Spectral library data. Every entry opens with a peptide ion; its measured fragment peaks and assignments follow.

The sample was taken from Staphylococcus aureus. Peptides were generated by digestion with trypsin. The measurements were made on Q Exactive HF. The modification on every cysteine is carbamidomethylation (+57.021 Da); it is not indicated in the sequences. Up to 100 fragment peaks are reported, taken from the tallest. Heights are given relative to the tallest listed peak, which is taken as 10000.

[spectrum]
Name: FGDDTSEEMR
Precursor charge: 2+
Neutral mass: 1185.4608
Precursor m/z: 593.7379
| m/z | RelativeIntensity | annotation |
| :-: | :-: | :-: |
| 84.045 | 144 | Imm-E-H2O |
| 84.081 | 580 |  |
| 86.097 | 3630 |  |
| 89.071 | 463 |  |
| 91.055 | 143 |  |
| 93.070 | 145 |  |
| 101.071 | 158 |  |
| 103.055 | 554 |  |
| 104.053 | 123 | Imm-M |
| 110.072 | 378 |  |
| 112.087 | 141 | Imm-R-NH3 |
| 115.087 | 112 |  |
| 116.071 | 119 |  |
| 120.081 | 10000 | Imm-F |
| 127.050 | 127 |  |
| 129.102 | 1554 |  |
| 130.086 | 662 |  |
| 132.081 | 236 |  |
| 136.076 | 874 |  |
| 143.118 | 422 |  |
| 145.061 | 106 | internal GD-CO |
| 147.113 | 1986 |  |
| 157.097 | 255 |  |
| 158.092 | 441 | y(1)-NH3 |
| 166.050 | 171 |  |
| 171.077 | 125 | internal TS-H2O |
| 171.113 | 725 |  |
| 173.056 | 209 | internal GD |
| 175.119 | 1427 | y(1) |
| 176.108 | 123 |  |
| 177.102 | 1052 | a(2) |
| 183.077 | 479 |  |
| 185.056 | 121 |  |
| 186.124 | 146 |  |
| 187.108 | 156 |  |
| 189.087 | 127 | internal TS |
| 199.071 | 113 | internal DT-H2O |
| 199.181 | 456 |  |
| 200.103 | 1123 |  |
| 201.123 | 128 |  |
| 204.134 | 395 |  |
| 205.098 | 1105 | b(2) |
| 217.082 | 254 | internal DT |
| 217.134 | 167 |  |
| 227.176 | 193 |  |
| 228.134 | 264 |  |
| 231.061 | 177 | internal DD |
| 233.095 | 420 |  |
| 239.175 | 318 |  |
| 246.181 | 764 |  |
| 248.139 | 105 |  |
| 249.160 | 693 |  |
| 259.092 | 104 | internal EE |
| 277.155 | 384 |  |
| 284.197 | 1360 |  |
| 288.083 | 173 | internal GDD |
| 289.133 | 304 | y(2)-NH3 |
| 292.166 | 386 |  |
| 293.150 | 102 |  |
| 294.181 | 103 |  |
| 305.161 | 112 |  |
| 306.159 | 1272 | y(2) |
| 310.176 | 2642 |  |
| 317.218 | 354 |  |
| 320.124 | 500 | b(3) |
| 346.124 | 168 | internal SEE |
| 348.122 | 1420 |  |
| 361.208 | 329 |  |
| 371.119 | 107 |  |
| 374.215 | 229 |  |
| 381.213 | 185 |  |
| 393.225 | 118 |  |
| 400.166 | 123 |  |
| 419.198 | 127 |  |
| 423.260 | 385 |  |
| 435.151 | 146 | b(4) |
| 435.202 | 549 | y(3) |
| 530.283 | 141 |  |
| 531.287 | 154 |  |
| 564.245 | 401 | y(4) |
| 590.289 | 295 |  |
| 651.276 | 1132 | y(5) |
| 661.326 | 797 |  |
| 708.296 | 101 |  |
| 734.312 | 119 | y(6)-H2O |
| 752.324 | 1274 | y(6) |
| 760.394 | 252 |  |
| 849.342 | 117 | y(7)-H2O |
| 867.351 | 721 | y(7) |
| 874.438 | 459 |  |
| 888.414 | 111 |  |
| 959.451 | 237 |  |
| 982.378 | 485 | y(8) |
| 987.521 | 317 |  |
| 1021.389 | 164 | y(9)-H2O |
| 1039.400 | 899 | y(9) |
Conf.: 99%

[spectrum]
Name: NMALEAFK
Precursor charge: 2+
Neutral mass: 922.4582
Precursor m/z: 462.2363
| m/z | RelativeIntensity | annotation |
| :-: | :-: | :-: |
| 70.029 | 481 |  |
| 70.066 | 2155 |  |
| 72.081 | 198 |  |
| 73.047 | 138 |  |
| 80.050 | 149 |  |
| 84.045 | 166 | Imm-E-H2O |
| 84.081 | 2534 | Imm-K-NH3 |
| 86.097 | 2864 | Imm-L/I |
| 87.056 | 2083 | a(1) |
| 88.040 | 2317 |  |
| 98.024 | 320 |  |
| 101.108 | 173 | Imm-K |
| 102.055 | 393 | Imm-E |
| 104.053 | 3228 | Imm-M |
| 110.072 | 514 |  |
| 115.051 | 300 |  |
| 120.081 | 2864 | Imm-F |
| 125.071 | 1492 |  |
| 129.102 | 3657 | y(1)-H2O |
| 130.069 | 148 |  |
| 130.086 | 2561 | y(1)-NH3 |
| 136.076 | 312 |  |
| 147.113 | 4351 | y(1) |
| 153.066 | 3455 |  |
| 157.097 | 480 |  |
| 157.134 | 1903 |  |
| 159.059 | 1285 |  |
| 170.093 | 10000 |  |
| 173.075 | 531 |  |
| 173.092 | 285 |  |
| 175.090 | 472 |  |
| 175.119 | 182 |  |
| 183.077 | 160 |  |
| 184.043 | 655 |  |
| 185.074 | 183 |  |
| 185.129 | 2820 |  |
| 191.118 | 656 |  |
| 199.108 | 174 |  |
| 200.085 | 153 |  |
| 201.070 | 840 |  |
| 201.087 | 975 |  |
| 203.085 | 451 |  |
| 210.087 | 154 |  |
| 212.038 | 372 |  |
| 212.085 | 187 |  |
| 213.069 | 345 |  |
| 213.124 | 131 |  |
| 214.318 | 245 |  |
| 215.139 | 486 |  |
| 218.096 | 3767 | a(2) |
| 219.113 | 264 |  |
| 223.155 | 138 |  |
| 229.064 | 1592 | b(2)-NH3 |
| 233.165 | 280 |  |
| 241.064 | 1015 |  |
| 243.134 | 1754 |  |
| 246.091 | 1641 | b(2) |
| 251.151 | 145 |  |
| 255.080 | 195 |  |
| 258.091 | 750 |  |
| 259.180 | 153 |  |
| 265.064 | 795 |  |
| 270.091 | 130 |  |
| 276.171 | 724 | y(2)-H2O |
| 282.091 | 163 |  |
| 283.075 | 2871 |  |
| 287.176 | 198 |  |
| 290.150 | 129 |  |
| 294.181 | 4092 | y(2) |
| 296.160 | 150 | internal ALE-H2O |
| 300.102 | 417 | b(3)-NH3 |
| 314.171 | 3777 | internal ALE |
| 316.170 | 183 | internal MAL |
| 317.128 | 683 | b(3) |
| 326.153 | 803 |  |
| 330.145 | 243 | internal EAF-H2O |
| 341.018 | 166 |  |
| 342.166 | 156 |  |
| 344.687 | 163 |  |
| 348.155 | 309 | internal EAF |
| 357.214 | 150 |  |
| 359.029 | 313 |  |
| 365.218 | 2891 | y(3) |
| 385.208 | 1177 | internal ALEA |
| 391.198 | 154 |  |
| 410.207 | 482 |  |
| 416.218 | 180 |  |
| 417.220 | 278 |  |
| 419.193 | 165 |  |
| 433.245 | 213 |  |
| 455.197 | 223 |  |
| 476.251 | 885 | y(4)-H2O |
| 478.229 | 136 |  |
| 487.255 | 188 |  |
| 494.261 | 1561 | y(4) |
| 504.282 | 133 |  |
| 526.236 | 166 |  |
| 530.305 | 214 |  |
| 607.345 | 1827 | y(5) |
| 678.382 | 1750 | y(6) |
Conf.: 99%

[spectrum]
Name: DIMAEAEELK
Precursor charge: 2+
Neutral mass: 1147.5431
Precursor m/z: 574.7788
| m/z | RelativeIntensity | annotation |
| :-: | :-: | :-: |
| 84.045 | 230 | Imm-E-H2O |
| 84.081 | 569 | Imm-K-NH3 |
| 86.097 | 2368 | Imm-L/I |
| 88.040 | 222 | a(1) |
| 101.071 | 152 |  |
| 102.055 | 392 | Imm-E |
| 104.053 | 2139 | Imm-M |
| 110.072 | 198 |  |
| 120.081 | 421 |  |
| 129.102 | 980 | y(1)-H2O |
| 130.069 | 312 |  |
| 130.086 | 504 | y(1)-NH3 |
| 133.061 | 170 |  |
| 136.076 | 204 |  |
| 141.102 | 623 |  |
| 147.113 | 980 | y(1) |
| 155.118 | 105 |  |
| 156.102 | 800 |  |
| 157.097 | 111 |  |
| 166.086 | 235 |  |
| 173.092 | 318 | internal AE-CO |
| 175.090 | 834 | internal MA-CO |
| 175.119 | 107 |  |
| 183.077 | 204 | internal AE-H2O |
| 183.113 | 508 |  |
| 184.097 | 168 |  |
| 197.128 | 219 |  |
| 201.087 | 1234 | internal AE |
| 201.124 | 10000 | a(2) |
| 203.085 | 648 | internal MA |
| 215.139 | 429 | internal EL-CO |
| 217.137 | 142 |  |
| 229.118 | 2225 | b(2) |
| 241.082 | 233 | internal EE-H2O |
| 242.186 | 161 | y(2)-H2O |
| 243.134 | 198 | internal EL |
| 259.093 | 499 | internal EE |
| 260.197 | 1256 | y(2) |
| 272.124 | 420 | internal AEA |
| 298.140 | 111 |  |
| 312.119 | 380 | internal EAE-H2O |
| 315.138 | 163 |  |
| 330.130 | 1173 | internal EAE |
| 332.127 | 516 | internal MAE |
| 354.166 | 137 | internal EEL-H2O |
| 360.158 | 296 | b(3) |
| 371.229 | 648 | y(3)-H2O |
| 372.176 | 115 | internal EEL |
| 389.239 | 514 | y(3) |
| 401.167 | 383 | internal AEAE |
| 403.165 | 197 | internal MAEA |
| 441.162 | 223 |  |
| 443.213 | 168 | internal AEEL |
| 459.172 | 310 | internal EAEE |
| 500.271 | 197 | y(4)-H2O |
| 518.282 | 402 | y(4) |
| 530.209 | 360 |  |
| 532.207 | 189 |  |
| 589.319 | 887 | y(5) |
| 661.251 | 181 |  |
| 700.351 | 223 | y(6)-H2O |
| 718.362 | 907 | y(6) |
| 789.399 | 1426 | y(7) |
| 920.440 | 909 | y(8) |
Conf.: 99%